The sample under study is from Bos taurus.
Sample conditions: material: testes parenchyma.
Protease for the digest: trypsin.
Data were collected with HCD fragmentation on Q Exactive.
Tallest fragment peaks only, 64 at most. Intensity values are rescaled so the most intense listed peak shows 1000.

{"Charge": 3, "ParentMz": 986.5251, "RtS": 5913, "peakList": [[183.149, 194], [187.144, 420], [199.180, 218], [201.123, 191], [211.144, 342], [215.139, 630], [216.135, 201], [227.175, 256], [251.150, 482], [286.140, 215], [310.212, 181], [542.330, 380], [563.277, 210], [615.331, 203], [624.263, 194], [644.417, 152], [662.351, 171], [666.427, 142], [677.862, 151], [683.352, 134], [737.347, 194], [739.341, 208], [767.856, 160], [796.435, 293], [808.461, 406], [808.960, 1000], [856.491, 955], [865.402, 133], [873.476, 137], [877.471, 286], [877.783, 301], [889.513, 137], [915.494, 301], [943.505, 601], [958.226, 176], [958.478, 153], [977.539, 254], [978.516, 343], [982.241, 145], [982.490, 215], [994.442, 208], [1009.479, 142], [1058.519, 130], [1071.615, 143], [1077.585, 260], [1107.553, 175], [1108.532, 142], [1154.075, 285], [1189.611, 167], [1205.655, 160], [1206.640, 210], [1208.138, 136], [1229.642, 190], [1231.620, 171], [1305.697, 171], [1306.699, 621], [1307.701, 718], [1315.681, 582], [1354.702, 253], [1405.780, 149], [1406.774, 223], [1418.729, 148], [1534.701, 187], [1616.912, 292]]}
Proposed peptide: TIIPLISQ(+0.98)C(+57.02)TPKVEFPQDQLTTLTGR
Certainty: likely
Precursor neutral mass: 2956.553 Da
Fragment annotation: 187.144 a2; 215.139 b2; 310.212 b3-H2O; 615.331 y11++; 889.513 y8; 915.494 y16++; 1154.075 y20++; 1229.642 y11; 1315.681 y23++; 1354.702 b24-H2O++